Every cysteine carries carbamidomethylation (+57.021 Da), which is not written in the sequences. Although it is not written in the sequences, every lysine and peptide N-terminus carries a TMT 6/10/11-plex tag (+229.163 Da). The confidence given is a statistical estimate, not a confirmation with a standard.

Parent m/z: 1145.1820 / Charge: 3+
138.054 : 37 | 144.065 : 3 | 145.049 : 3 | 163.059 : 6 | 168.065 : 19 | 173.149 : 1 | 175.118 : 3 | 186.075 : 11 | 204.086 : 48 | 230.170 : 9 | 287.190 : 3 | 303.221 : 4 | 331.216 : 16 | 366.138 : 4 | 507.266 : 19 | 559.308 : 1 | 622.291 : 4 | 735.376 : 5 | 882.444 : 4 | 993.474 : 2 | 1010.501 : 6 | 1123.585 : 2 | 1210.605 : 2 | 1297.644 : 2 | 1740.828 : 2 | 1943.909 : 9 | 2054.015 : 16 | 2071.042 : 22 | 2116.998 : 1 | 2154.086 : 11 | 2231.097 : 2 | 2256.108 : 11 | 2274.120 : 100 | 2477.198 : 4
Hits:
#1 TPMTN(HexNAc2Hex5Fuc1)SSIQFLDNAFR (probable, 90%)
Modified residues: an N-glycan of composition HexNAc2Hex5Fuc1 on N5; Bonds covered: 10 of 15; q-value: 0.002; Order taken from the database: P2-M3, T4-N5, N13-F15
What each peak is:
138.054 : 37 "oxonium HexNAc fragment" | 144.065 : 3 "oxonium HexNAc fragment" | 145.049 : 3 "?" | 163.059 : 6 "?" | 168.065 : 19 "oxonium HexNAc-2H2O" | 173.149 : 1 "?" | 175.118 : 3 "y_1" | 186.075 : 11 "oxonium HexNAc-H2O" | 204.086 : 48 "oxonium HexNAc" | 230.170 : 9 "cleaved tag" | 287.190 : 3 "?" | 303.221 : 4 "a_1" | 331.216 : 16 "b_1" | 366.138 : 4 "oxonium HexHexNAc" | 507.266 : 19 "y_4" | 559.308 : 1 "b_3" | 622.291 : 4 "y_5" | 735.376 : 5 "y_6" | 882.444 : 4 "y_7" | 993.474 : 2 "y_8-17" | 1010.501 : 6 "y_8" | 1123.585 : 2 "y_9" | 1210.605 : 2 "?" | 1297.644 : 2 "y_11" | 1740.828 : 2 "y_15" | 1943.909 : 9 "?" | 2054.015 : 16 "?" | 2071.042 : 22 "Y0" | 2116.998 : 1 "?" | 2154.086 : 11 "?" | 2231.097 : 2 "?" | 2256.108 : 11 "?" | 2274.120 : 100 "Y1" | 2477.198 : 4 "Y2"

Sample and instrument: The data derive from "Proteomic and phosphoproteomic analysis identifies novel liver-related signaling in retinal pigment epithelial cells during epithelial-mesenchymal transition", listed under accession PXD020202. Derived from Homo sapiens. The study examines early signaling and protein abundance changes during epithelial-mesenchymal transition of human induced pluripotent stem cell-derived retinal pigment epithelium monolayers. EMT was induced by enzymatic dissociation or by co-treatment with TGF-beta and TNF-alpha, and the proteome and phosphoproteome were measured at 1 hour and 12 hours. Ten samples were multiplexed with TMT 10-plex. The sample: strain: hiPSC-derived retinal pigment epithelium (from IMR-90 fibroblast iPSCs); material: cells. The enzyme used for digestion was trypsin. Acquisition was done on Q Exactive. Multiply charged fragments may be listed at their singly charged m/z, since the data were charge-deconvoluted.